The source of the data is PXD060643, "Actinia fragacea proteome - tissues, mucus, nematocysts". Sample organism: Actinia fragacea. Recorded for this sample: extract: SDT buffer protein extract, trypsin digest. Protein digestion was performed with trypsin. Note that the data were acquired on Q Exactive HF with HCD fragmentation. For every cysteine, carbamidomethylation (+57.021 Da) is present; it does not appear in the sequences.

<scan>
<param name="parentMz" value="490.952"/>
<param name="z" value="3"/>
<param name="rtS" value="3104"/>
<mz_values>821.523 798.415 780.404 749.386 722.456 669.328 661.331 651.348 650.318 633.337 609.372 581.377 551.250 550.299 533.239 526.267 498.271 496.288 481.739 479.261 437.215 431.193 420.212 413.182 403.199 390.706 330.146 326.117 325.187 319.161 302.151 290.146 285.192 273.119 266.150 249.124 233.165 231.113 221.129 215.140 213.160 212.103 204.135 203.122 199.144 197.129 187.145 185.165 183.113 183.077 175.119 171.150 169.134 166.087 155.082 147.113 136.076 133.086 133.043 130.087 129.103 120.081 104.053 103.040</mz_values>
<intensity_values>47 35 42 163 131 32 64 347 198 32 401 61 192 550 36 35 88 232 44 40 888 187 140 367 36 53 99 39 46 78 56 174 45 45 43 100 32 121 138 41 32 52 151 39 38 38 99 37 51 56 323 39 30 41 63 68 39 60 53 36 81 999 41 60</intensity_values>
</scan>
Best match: KGVPNILVVMTDGK
Assignment confidence: firm
PTMs: none
Chemical formula: C65H115N17O19S
Calculated mass: 1469.8276 Da
Intensity explained: 28%
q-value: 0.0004
Protein: Collagen alpha-1(XII) chain-like isoform X1 (LOC116294037, A0A6P8HM18)
Protein positions: 550-563
Observed mass: 1469.834 Da
Order not shown by the fragments: K1-V3, P4-N5
Identified fragments: imm(M) (104.05) | y(1)-H2O (129.10) | y(1)-NH3 (130.09) | y(1) (147.11) | b(4)-NH3(2+) (183.11) | y(2) (204.14) | b(3) (285.19) | y(3) (319.16) | int. PNI (325.19) | y(4) (420.21) | b(5)-NH3 (479.26) | b(5) (496.29) | y(5)-H2O (533.24) | y(5) (551.25) | a(6) (581.38) | b(6) (609.37) | y(6) (650.32) | b(7) (722.46) | y(7) (749.39) | b(8) (821.52)